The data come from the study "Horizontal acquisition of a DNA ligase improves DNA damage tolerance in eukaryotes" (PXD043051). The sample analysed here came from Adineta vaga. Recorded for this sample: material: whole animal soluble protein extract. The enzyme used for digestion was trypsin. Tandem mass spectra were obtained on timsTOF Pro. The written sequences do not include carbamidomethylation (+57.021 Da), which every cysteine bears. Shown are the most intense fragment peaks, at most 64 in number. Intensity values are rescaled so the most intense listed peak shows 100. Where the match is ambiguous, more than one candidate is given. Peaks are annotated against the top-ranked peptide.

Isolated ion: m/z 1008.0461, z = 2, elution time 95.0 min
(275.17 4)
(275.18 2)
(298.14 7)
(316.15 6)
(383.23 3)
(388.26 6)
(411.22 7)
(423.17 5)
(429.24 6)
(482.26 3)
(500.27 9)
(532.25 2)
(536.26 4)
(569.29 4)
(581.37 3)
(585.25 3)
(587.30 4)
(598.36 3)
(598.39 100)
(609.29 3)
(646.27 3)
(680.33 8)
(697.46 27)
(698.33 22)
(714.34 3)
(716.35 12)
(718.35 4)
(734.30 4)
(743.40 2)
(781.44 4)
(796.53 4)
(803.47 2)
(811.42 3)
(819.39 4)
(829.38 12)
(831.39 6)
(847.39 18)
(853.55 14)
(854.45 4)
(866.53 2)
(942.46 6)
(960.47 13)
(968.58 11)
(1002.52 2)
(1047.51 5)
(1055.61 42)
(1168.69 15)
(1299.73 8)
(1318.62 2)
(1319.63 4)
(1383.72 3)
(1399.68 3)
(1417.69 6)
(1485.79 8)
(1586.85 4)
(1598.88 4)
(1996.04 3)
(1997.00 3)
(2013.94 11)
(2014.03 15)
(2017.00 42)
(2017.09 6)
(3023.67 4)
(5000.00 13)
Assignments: 275.17 = y2; 298.14 = b3-H2O; 316.15 = b3; 388.26 = y3; 411.22 = b4-H2O; 429.24 = b4; 482.26 = b5-H2O; 500.27 = b5; 569.29 = b6-H2O; 581.37 = y5-NH3; 587.30 = b6; 598.39 = y5; 697.46 = y6; 698.33 = b7-H2O; 716.35 = b7; 796.53 = y7; 819.39 = a8; 829.38 = b8-H2O; 847.39 = b8; 853.55 = y8; 942.46 = b9-H2O; 960.47 = b9; 968.58 = y9; 1047.51 = b10; 1055.61 = y10; 1168.69 = y11; 1299.73 = y12; 1318.62 = b13; 1399.68 = b14-H2O; 1417.69 = b14; 1586.85 = y15
Hits:
* DLSIASEMISDGVVPLIQK, almost certain
Modifications: none
Explained intensity: 67%
Order not shown by the fragments: D1-S3, P15-L16, Q18-K19